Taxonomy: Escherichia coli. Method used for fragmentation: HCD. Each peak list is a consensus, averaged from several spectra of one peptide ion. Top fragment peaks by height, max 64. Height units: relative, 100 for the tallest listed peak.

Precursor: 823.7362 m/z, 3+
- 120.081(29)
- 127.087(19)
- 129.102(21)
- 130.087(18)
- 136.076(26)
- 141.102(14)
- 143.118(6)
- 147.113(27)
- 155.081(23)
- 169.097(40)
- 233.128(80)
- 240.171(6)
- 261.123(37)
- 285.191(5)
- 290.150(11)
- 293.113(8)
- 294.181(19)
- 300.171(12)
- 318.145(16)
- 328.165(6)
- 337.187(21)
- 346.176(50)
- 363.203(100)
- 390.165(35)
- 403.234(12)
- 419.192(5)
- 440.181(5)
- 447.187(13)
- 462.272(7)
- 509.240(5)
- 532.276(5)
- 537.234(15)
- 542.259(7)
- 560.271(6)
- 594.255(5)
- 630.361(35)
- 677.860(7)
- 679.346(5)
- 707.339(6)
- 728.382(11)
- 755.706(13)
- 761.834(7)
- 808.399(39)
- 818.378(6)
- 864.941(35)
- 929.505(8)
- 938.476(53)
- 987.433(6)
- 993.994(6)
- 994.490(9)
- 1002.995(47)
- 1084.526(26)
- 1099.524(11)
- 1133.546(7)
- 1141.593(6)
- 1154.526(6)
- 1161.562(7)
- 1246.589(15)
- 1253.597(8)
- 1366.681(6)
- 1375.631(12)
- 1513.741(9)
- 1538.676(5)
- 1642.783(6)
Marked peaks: 120.081 -> F immonium; 129.102 -> y1-H2O+; 130.087 -> y1-NH3+; 136.076 -> Y immonium; 143.118 -> a2+; 147.113 -> y1+; 240.171 -> a3+; 294.181 -> y2+; 532.276 -> a5+; 542.259 -> b5-H2O+; 560.271 -> b5+; 679.346 -> a6+; 707.339 -> b6+; 818.378 -> b14++
What it could be: {"LGPYEFIC[+57.0215]TGRPDEGIPAVCFK": "60%"}